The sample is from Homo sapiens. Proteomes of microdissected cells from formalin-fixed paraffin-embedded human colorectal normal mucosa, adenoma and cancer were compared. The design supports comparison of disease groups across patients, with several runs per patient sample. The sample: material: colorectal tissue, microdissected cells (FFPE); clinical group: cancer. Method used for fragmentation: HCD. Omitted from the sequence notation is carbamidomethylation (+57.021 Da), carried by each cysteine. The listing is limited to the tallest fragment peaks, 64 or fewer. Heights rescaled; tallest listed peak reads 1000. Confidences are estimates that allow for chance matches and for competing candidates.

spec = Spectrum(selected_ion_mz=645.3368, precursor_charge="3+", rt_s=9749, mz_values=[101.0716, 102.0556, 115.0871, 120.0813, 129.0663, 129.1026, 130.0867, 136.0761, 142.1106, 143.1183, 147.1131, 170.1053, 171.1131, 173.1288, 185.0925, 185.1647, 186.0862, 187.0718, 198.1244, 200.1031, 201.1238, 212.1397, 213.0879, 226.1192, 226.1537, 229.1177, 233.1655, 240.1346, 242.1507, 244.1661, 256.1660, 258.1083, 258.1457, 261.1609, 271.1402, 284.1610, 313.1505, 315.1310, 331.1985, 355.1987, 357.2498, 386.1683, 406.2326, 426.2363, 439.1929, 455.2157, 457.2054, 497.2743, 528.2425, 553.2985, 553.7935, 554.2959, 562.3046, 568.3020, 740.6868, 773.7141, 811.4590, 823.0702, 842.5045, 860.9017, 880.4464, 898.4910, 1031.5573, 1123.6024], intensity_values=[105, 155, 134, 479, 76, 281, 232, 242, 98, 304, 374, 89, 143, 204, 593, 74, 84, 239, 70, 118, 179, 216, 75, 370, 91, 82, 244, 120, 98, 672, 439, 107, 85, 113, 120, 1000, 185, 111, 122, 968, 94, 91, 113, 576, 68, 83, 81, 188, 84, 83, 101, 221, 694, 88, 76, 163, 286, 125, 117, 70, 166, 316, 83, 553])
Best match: [Acetyl]-AAVAAAGAGEPQSPDELLPK (high)
Mods: acetylation on the N-terminus; Chemical formula: C84H136N22O30; Calculated monoisotopic mass: 1932.9793 Da; Error: +4.8 ppm; From protein: Mitochondrial import receptor subunit TOM22 homolog (TOMM22, Q9NS69); Position in protein: 3-22; Taxon: Homo sapiens
Assignments: 147.1131: y1 | 244.1661: y2 | 357.2498: y3 | 811.4590: y7 | 406.2326: y7^2 | 898.4910: y8 | 1123.6024: y10 | 562.3046: y10^2 | 185.0925: b2 | 284.1610: b3 | 355.1987: b4 | 426.2363: b5 | 497.2743: b6 | 554.2959: b7 | 129.1026: y1-18 | 130.0867: y1-17 | 226.1537: y2-18 | 553.2985: y10-18^2 | 553.7935: y10-17^2 | 256.1660: a3 | 129.0663: int(AG) | 143.1183: int(AV-28) | 171.1131: int(AV) | 186.0862: int(GAG) | 187.0718: int(GE) | 198.1244: int(PQ-28) | 200.1031: int(AAG) | 213.0879: int(PD) | 226.1192: int(PQ) | 242.1507: int(AVA) | 258.1083: int(AGE) | 271.1402: int(AAAG) | 313.1505: int(PQS) | 315.1310: int(GAGE) | 455.2157: int(PDEL) | 568.3020: int(PDELL) | 101.0716: imm Q | 102.0556: imm E